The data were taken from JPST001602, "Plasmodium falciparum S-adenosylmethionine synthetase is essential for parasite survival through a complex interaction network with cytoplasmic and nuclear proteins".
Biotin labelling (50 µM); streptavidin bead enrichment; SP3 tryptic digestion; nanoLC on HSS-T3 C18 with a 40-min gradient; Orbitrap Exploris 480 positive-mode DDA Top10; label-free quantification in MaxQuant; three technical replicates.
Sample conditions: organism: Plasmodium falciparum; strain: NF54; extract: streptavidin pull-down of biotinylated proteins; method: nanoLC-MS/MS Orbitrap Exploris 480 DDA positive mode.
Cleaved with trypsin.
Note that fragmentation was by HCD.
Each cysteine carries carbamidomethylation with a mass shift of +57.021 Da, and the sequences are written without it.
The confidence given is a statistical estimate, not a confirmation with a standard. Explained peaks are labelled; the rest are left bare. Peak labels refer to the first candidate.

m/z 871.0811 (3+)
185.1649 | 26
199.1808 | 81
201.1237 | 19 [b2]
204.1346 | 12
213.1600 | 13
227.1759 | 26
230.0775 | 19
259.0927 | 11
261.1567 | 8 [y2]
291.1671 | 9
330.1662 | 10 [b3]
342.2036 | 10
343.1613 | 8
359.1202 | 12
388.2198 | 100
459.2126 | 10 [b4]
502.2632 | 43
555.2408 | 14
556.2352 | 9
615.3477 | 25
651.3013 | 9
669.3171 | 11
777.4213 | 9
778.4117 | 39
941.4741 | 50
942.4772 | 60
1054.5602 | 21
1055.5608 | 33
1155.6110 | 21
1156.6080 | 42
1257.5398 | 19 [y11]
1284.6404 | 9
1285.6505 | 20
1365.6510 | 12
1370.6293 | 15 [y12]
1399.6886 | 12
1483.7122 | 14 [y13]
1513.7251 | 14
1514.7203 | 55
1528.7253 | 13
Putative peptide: SIEEIDNNNVIISMSEFKGDDNK (fairly high)
Modifications: none
Precursor mass error: +3.7 ppm
Share of listed intensity explained: 10%
Backbone bonds with an ion: 7 of 22
Observed mass: 2610.221 Da
Probable second peptide in the scan: LLDNETLYYLNPSGK, 2+, precursor 870.45. Ions: y2 204.1346, b2 227.1759, y3 291.1671, b3 342.2036, y4 388.2198, y5 502.2632, y6 615.3477, y7 778.4117, y8 941.4741, y9 1054.5602, y10 1155.6110, y13 1513.7251